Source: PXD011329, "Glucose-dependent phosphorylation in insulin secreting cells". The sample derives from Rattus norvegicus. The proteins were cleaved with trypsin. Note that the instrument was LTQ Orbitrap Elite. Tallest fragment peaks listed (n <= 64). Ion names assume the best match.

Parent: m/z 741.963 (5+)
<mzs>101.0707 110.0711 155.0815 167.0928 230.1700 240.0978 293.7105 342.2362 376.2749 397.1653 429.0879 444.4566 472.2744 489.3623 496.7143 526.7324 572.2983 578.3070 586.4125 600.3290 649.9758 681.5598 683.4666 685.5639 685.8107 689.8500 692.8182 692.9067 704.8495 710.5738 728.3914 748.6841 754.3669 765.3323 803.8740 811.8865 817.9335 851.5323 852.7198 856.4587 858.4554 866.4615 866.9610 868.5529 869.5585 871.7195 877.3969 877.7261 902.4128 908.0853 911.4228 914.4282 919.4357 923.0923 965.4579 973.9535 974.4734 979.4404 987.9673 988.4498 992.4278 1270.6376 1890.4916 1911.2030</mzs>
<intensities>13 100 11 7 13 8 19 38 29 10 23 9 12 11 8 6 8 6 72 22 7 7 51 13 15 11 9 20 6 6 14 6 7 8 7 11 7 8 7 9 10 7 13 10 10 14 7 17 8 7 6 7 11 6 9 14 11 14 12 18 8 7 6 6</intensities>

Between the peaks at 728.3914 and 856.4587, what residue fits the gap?
A difference of 128.0673 is observed; it matches glutamine (Q), residue mass 128.0586.

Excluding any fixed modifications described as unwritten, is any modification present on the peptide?
Yes, this peptide has a TMT 6/10/11-plex tag on the N-terminus, deamidation on N12 and a TMT 6/10/11-plex tag on K31.

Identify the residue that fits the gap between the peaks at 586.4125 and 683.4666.
That is a gap of 97.0541, so it matches proline (P) (residue mass 97.0528).

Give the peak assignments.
{"imm Q": 101.0707, "imm H": 110.0711, "PG internal": 155.0815, "tag ion": 230.1700, "y3^2+": 293.7105, "y4^2+": 342.2362, "y1": 376.2749, "b2": 472.2744, "y2": 489.3623, "y3": 586.4125, "b3": 600.3290, "y4": 683.4666, "b4": 728.3914, "b11^2+": 754.3669, "b12^2+": 811.8865, "y14^2+": 817.9335, "y6-NH3": 851.5323, "b5": 856.4587, "y15^2+": 866.4615, "y15^2+ 13C": 866.9610, "y6": 868.5529, "y6 13C": 869.5585, "b23^3+": 877.3969, "b23^3+ 13C": 877.7261, "y25^3+": 908.0853, "b15^2+": 919.4357, "b24^3+": 923.0923, "b16-NH3^2+": 979.4404, "b16^2+": 987.9673}

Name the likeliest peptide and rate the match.
1) (+229.16)-NQQQQQGNNHTN(+0.98)GTGHPGNQDSGHAQGPPLK(+229.16) (prob. 90%)